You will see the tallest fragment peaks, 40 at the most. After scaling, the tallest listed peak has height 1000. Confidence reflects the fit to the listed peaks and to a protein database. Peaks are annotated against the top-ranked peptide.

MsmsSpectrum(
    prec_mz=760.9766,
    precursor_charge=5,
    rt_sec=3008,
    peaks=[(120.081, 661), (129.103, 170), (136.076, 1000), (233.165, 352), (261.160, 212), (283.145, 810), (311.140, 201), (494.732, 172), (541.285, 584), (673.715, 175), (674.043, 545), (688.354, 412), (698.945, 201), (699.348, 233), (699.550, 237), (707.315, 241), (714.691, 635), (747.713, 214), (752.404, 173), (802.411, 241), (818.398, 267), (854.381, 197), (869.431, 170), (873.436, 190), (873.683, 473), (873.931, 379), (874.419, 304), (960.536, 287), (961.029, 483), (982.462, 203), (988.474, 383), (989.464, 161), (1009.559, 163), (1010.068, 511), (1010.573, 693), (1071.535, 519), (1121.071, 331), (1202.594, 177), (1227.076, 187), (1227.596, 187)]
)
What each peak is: 541.29 y5 | 688.35 y6 | 874.42 y8 | 494.73 y9++ | 698.95 y31^5 | 311.14 b2 | 283.15 a2 | 120.08 immonium F | 136.08 immonium Y
Proposed peptide: FYPGEEKNDEKFARQLAELADVYVNDAFGTAHR (prob. 0.60); another sequence or form (prob. 0.40)

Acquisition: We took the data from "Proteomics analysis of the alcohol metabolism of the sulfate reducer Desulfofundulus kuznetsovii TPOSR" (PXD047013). organism=Desulfofundulus sp. TPOSR. Conditions of this sample: strain: TPOSR (DSM 110707); genome: GCF_011393055.1; material: cells; treatment: lactate (20 mM) as electron donor; time: mid-exponential phase. Proteins were digested with trypsin. Data were collected with HCD fragmentation on Orbitrap Exploris 480.